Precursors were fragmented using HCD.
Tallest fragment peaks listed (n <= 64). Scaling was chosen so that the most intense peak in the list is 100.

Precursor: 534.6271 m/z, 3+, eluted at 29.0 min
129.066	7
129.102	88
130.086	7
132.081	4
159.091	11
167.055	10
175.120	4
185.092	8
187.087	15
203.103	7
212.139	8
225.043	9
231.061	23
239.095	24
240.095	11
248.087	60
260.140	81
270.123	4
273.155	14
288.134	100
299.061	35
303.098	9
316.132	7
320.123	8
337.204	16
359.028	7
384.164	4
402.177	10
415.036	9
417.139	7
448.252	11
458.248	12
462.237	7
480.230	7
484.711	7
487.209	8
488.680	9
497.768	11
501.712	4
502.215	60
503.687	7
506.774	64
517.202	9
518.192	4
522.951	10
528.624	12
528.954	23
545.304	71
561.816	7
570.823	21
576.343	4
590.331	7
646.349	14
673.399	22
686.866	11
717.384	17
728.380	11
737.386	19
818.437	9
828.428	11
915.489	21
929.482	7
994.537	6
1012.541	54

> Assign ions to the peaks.
175.120 [y1], 448.252 [y4], 545.304 [y5], 273.155 [y5^2+], 646.349 [y6], 717.384 [y7], 818.437 [y8], 915.489 [y9], 458.248 [y9^2+], 1012.541 [y10], 506.774 [y10^2+], 570.823 [y11^2+], 686.866 [y13^2+], 737.386 [y14^2+], 462.237 [b4], 590.331 [b5], 994.537 [y10-H2O], 497.768 [y10-H2O^2+], 561.816 [y11-H2O^2+], 728.380 [y14-H2O^2+], 212.139 [b2-H2O], 528.624 [precursor-H2O^3+], 528.954 [precursor-NH3^3+]

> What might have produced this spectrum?
  KTTMKPPTATPTTAR	99%